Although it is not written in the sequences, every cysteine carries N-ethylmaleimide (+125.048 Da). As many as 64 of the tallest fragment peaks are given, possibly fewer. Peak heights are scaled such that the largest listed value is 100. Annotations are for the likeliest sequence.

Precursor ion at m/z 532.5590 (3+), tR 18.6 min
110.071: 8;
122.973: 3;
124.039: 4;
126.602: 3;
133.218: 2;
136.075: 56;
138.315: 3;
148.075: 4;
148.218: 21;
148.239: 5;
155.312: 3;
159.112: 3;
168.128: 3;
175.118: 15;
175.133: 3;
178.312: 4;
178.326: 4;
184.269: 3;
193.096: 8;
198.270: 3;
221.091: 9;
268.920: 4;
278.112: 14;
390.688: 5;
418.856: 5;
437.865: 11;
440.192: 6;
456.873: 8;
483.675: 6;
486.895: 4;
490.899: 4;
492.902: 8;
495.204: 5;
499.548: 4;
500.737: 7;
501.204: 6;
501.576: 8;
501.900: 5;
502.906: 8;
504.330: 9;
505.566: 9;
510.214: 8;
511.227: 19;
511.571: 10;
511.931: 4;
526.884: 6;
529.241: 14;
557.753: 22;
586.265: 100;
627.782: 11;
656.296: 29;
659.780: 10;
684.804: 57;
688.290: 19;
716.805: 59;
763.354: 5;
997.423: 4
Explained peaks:
175.12  y_1
390.69  y_7++
500.74  y_9++
529.24  y_10++
557.75  y_11++
586.27  y_12++
659.78  y_13++
440.19  y_13+++
688.29  y_14++
716.81  y_15++
221.09  b_2
278.11  b_3
763.35  y_7-NH3
627.78  y_13-CH4SO++
656.30  y_14-CH4SO++
684.80  y_15-CH4SO++
193.10  a_2
511.23  precursor-CH4SO+++
526.88  precursor-NH3+++
136.08  immonium Y
Rank 1: YGGM[Oxidation]GGGGYGGGRYDR
Certainty: 99%
Mods: oxidation on M4
Matched intensity: 69%
Bonds covered: 9 of 15

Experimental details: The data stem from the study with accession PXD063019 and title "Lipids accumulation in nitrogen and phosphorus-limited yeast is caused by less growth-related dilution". The study's record names Yarrowia lipolytica and Rhodotorula toruloides. Experimental condition: strain: IFO0880; material: cells; method: label-free data-dependent acquisition, Orbitrap Fusion Lumos. The sample was digested using trypsin. The method of fragmentation was HCD.